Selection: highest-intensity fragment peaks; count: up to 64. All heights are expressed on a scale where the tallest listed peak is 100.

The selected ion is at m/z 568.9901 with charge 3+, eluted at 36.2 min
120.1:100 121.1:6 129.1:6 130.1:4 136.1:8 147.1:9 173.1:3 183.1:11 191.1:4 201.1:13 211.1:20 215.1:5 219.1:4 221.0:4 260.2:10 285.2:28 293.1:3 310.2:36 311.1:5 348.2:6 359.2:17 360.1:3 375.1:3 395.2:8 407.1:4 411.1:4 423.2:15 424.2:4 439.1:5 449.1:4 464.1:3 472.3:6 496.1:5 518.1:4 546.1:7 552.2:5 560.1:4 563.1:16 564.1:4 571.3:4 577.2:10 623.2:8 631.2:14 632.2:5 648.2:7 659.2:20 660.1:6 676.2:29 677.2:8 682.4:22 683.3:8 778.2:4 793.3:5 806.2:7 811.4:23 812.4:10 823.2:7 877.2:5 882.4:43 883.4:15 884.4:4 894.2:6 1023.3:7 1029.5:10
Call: VGYENLFAEIPIVIK
How sure: near certain
Formula: C82H129N17O22 | Error: -0.8 ppm | Share of listed intensity explained: 62% | Taxon: Drosophila melanogaster | Neutral mass: 1703.948 Da | Order taken from the database: V1-E4
Ions assigned:
120.1 100 imm. F
121.1 6 unknown
129.1 6 unknown
130.1 4 unknown
136.1 8 imm. Y
147.1 9 y1
173.1 3 unknown
183.1 11 unknown
191.1 4 unknown
201.1 13 unknown
211.1 20 unknown
215.1 5 unknown
219.1 4 unknown
221.0 4 unknown
260.2 10 y2
285.2 28 y5++
293.1 3 unknown
310.2 36 unknown
311.1 5 unknown
348.2 6 unknown
359.2 17 y3
360.1 3 y3 isotope
375.1 3 unknown
395.2 8 unknown
407.1 4 unknown
411.1 4 unknown
423.2 15 unknown
424.2 4 unknown
439.1 5 unknown
449.1 4 b4
464.1 3 unknown
472.3 6 y4
496.1 5 unknown
518.1 4 unknown
546.1 7 b5-NH3
552.2 5 unknown
560.1 4 unknown
563.1 16 b5
564.1 4 b5 isotope
571.3 4 unknown
577.2 10 unknown
623.2 8 unknown
631.2 14 unknown
632.2 5 unknown
648.2 7 a6
659.2 20 b6-NH3
660.1 6 b6-NH3 isotope
676.2 29 b6
677.2 8 b6 isotope
682.4 22 y6
683.3 8 y6 isotope
778.2 4 unknown
793.3 5 unknown
806.2 7 b7-NH3
811.4 23 y7
812.4 10 y7 isotope
823.2 7 unknown
877.2 5 unknown
882.4 43 y8
883.4 15 y8 isotope
884.4 4 unknown
894.2 6 unknown
1023.3 7 b9
1029.5 10 y9

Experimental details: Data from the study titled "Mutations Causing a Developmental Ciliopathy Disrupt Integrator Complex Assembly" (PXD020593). Species in the dataset: Drosophila melanogaster and Homo sapiens. The sample: strain: S2. Protein cleavage by trypsin. For these measurements the instrument was Orbitrap Fusion. Fragment m/z values are accurate only to about 0.5.